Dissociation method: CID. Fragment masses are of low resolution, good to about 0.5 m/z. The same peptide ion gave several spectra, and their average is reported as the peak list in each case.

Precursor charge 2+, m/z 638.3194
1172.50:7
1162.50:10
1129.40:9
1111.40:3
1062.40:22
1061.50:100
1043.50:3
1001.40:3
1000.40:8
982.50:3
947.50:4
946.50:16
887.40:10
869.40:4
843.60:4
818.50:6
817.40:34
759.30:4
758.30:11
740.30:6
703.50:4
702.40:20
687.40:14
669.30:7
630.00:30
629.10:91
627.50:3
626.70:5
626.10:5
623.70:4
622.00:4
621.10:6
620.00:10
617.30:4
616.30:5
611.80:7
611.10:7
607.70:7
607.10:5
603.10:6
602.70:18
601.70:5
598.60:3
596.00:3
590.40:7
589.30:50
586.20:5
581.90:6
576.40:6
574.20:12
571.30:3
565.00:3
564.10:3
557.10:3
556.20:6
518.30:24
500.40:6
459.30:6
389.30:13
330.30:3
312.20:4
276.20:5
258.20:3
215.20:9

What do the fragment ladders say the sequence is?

In neutral form, the 2+ precursor at m/z 638.3194 has a mass of 1274.624 Da.

y ladder as read from the C-terminus, with water plus a proton (19.018) as the base:
y2 276.20: +257.18 = a gap that may be A + W, or E + K/Q, or R + T (this step gives no order)
y3 389.30: +113.10 = L/I
y4 518.30: +129.00 = E
y5 589.30: +71.00 = A
y6 702.40: +113.10 = L/I
y7 817.40: +115.00 = D
y8 946.50: +129.10 = E
y9 1061.50: +115.00 = D
y10 1162.50: +101.00 = T
Whole peptide (MH+) minus the last y ion: 113.13 = L/I

b series, reading in from the N-terminus, initial value a proton (1.007):
b2 215.20: +214.19 = a gap that may be D + V, or L/I + T (this step gives no order)
b3 330.30: +115.10 = D
b4 459.30: +129.00 = E
b5 574.20: +114.90 = D
b6 687.40: +113.20 = L/I
b7 758.30: +70.90 = A
b8 887.40: +129.10 = E
b9 1000.40: +113.00 = L/I
b10 1129.40: +129.00 = E
Subtracting water and the last b ion from MH+: 128.22 = K/Q

The matched peptide is LTDEDIAEIEK, calculated mass 1274.624 Da. These steps cannot tell L from I or K from Q.

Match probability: 99%
Peak labels:
- 1061.50: y9
- 629.10: prec-H2O++
- 589.30: y5
- 817.40: y7
- 518.30: y4
- 1062.40: y9 isotope
- 702.40: y6
- 946.50: y8
- 687.40: b6
- 389.30: y3
- 574.20: b5
- 758.30: b7
- 1162.50: y10
- 887.40: b8
- 1129.40: b10
- 215.20: b2
- 1000.40: b9
- 669.30: b6-H2O
- 590.40: y5 isotope
- 459.30: b4
- 556.20: b5-H2O
- 818.50: y7 isotope
- 740.30: b7-H2O
- 581.90: y10++
- 276.20: y2
- 869.40: b8-H2O
- 759.30: b7 isotope
- 312.20: b3-H2O
- 947.50: y8 isotope
- 703.50: y6 isotope
- 982.50: b9-H2O
- 557.10: b5-H2O isotope
- 330.30: b3
- 258.20: y2-H2O
- 571.30: y5-H2O
- 1001.40: b9 isotope
- 1043.50: y9-H2O